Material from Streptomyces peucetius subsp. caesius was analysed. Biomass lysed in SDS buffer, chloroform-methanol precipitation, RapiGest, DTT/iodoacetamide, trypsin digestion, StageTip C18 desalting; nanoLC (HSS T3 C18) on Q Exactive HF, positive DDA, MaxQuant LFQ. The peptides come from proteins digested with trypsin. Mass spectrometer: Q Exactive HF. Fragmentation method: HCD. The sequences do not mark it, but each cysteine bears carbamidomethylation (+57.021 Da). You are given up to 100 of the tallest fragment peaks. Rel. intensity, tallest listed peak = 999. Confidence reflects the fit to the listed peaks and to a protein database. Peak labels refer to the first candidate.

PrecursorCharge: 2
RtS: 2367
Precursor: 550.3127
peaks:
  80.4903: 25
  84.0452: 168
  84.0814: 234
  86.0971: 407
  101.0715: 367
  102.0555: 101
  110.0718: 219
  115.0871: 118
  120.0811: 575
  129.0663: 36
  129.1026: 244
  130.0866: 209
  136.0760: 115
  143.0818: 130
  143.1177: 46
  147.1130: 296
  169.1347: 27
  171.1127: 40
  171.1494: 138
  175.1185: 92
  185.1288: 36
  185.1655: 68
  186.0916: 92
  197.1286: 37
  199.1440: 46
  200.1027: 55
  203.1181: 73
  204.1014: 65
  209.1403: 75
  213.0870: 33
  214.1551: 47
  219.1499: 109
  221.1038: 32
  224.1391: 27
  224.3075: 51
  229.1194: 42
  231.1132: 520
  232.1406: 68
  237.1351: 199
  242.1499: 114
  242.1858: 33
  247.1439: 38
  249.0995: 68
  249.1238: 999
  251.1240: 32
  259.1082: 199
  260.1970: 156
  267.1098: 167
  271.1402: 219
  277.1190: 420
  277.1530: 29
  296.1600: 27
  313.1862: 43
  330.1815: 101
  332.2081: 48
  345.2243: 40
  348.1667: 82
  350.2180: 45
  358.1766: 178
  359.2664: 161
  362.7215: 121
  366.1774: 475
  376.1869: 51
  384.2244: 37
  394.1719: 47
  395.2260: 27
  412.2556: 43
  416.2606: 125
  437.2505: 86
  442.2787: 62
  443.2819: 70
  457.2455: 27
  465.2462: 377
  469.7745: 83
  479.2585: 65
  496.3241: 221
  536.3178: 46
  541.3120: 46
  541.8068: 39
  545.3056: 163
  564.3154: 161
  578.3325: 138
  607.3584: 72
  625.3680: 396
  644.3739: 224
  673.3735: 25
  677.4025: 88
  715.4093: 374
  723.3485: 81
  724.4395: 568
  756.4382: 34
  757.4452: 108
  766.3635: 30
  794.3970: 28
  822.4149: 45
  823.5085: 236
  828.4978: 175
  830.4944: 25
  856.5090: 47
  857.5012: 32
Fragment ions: 249.1238 = a2, 120.0811 = imm(F), 724.4395 = y6, 366.1774 = VEH internal, 277.1190 = b2, 86.0971 = imm(L/I), 625.3680 = y5, 465.2462 = VVEH internal, 147.1130 = y1, 129.1026 = y1-H2O, 823.5085 = y7, 84.0814 = imm(K-NH3), 496.3241 = y4, 110.0718 = imm(H), 130.0866 = y1-NH3, 237.1351 = HV internal, 259.1082 = b2-H2O, 358.1766 = b3-H2O, 84.0452 = imm(E-H2O), 267.1098 = EH internal, 359.2664 = y3, 260.1970 = y2, 171.1494 = VV-CO internal, 362.7215 = y6++, 219.1499 = FV-CO internal, 102.0555 = a1, 348.1667 = VEH-H2O internal, 723.3485 = b6-H2O, 209.1403 = HV-CO internal, 607.3584 = y5-H2O, 249.0995 = EH-H2O internal, 479.2585 = EHVL internal, 376.1869 = b3, 199.1440 = VV internal, 541.3120 = prec-H2O++, 822.4149 = b7-H2O, 350.2180 = HVL internal, 313.1862 = y5++, 412.2556 = y7++, 229.1194 = VE internal, 247.1439 = FV internal, 242.1858 = y2-H2O, 457.2455 = b4-H2O
Likeliest peptide: EFVVEHVLK
Chance of being right: 0.99
Calculated mass: 1098.6073 Da
Mass error: +3.2 ppm
Bond coverage: 7 of 8
Measured neutral mass: 1098.611 Da
Likely also present: AGIVSQVPLGR (2+), giving 129.0663 = b2, 175.1185 = y1, 232.1406 = y2, 242.1499 = b3, 345.2243 = y3, 442.2787 = y4, 756.4382 = y7